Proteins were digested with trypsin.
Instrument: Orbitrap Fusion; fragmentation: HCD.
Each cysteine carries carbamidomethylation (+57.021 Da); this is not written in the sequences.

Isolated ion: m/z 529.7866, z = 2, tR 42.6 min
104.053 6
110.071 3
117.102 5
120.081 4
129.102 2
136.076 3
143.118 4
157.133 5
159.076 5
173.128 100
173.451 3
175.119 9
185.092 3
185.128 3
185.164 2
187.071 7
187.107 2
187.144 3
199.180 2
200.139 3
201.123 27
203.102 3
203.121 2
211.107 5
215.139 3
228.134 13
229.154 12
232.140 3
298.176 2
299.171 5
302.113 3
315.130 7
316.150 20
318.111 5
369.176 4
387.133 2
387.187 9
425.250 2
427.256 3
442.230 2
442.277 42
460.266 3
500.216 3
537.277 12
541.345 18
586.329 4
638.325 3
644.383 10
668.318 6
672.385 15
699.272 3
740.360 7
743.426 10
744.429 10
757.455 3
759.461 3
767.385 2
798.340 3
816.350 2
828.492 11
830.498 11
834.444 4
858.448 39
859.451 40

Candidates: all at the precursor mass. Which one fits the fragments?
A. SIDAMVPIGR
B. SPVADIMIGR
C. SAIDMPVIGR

(A)

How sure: 0.99
Explained peaks: 173.128 (a2), 442.277 (y4), 859.451 (y8 isotope), 858.448 (y8), 201.123 (b2), 316.150 (b3), 541.345 (y5), 672.385 (y6), 743.426 (y7), 175.119 (y1), 387.187 (b4), 187.071 (DA internal), 104.053 (imm(M)), 159.076 (DA-CO internal), 318.111 (DAM internal), 369.176 (b4-H2O), 232.140 (y2), 500.216 (b5-H2O), 425.250 (y4-NH3)